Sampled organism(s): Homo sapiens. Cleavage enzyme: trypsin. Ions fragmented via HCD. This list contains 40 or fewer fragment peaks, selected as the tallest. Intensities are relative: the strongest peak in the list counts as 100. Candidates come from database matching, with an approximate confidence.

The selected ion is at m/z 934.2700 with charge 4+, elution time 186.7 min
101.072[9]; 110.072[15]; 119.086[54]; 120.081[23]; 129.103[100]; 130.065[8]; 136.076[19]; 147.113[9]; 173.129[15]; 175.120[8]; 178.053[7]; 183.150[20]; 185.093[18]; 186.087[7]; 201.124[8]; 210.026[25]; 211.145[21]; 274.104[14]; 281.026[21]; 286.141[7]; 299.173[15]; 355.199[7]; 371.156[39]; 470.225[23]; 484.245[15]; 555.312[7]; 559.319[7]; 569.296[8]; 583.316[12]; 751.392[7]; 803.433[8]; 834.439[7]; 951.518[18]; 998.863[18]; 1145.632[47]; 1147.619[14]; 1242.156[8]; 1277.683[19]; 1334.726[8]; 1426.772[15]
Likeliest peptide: LPSGEVVSIGQLASLAQRPVAN(deam)AGGSKPLTFQIQGNK
Match confidence: 35%
Close rivals: LPSGEVVSIGQLASLAQRPVANAGGSKPLTFQIQGNK as its M+1 isotope, probability 25%; LPSGEVVSIGQLASLAQ(deam)RPVANAGGSKPLTFQIQGNK, probability 20%; something else, probability 20%
Neutral mass: 3733.051 Da
Ion assignments for the leading candidate:
| m/z | ion |
|---|---|
| 101.07 | Q immonium |
| 120.08 | F immonium |
| 129.10 | y1-H2O |
| 147.11 | y1 |
| 183.15 | a2 |
| 186.09 | internal-AGG |
| 211.15 | b2 |
| 274.10 | internal-SGE |
| 286.14 | internal-GEV |
| 299.17 | internal-IGQ |
| 355.20 | b4 |
| 371.16 | internal-PSGE |
| 470.23 | internal-PSGEV |
| 484.25 | b5 |
| 555.31 | a6 |
| 559.32 | y5 |
| 569.30 | internal-PSGEVV |
| 583.32 | b6 |
| 751.39 | b8-H2O |
| 834.44 | y7 |
| 951.52 | y28^3 |
| 1145.63 | y10 |
| 1242.16 | y24^2 |
| 1277.68 | y25^2 |
| 1334.73 | b28-H2O^2 |
| 1426.77 | y28^2 |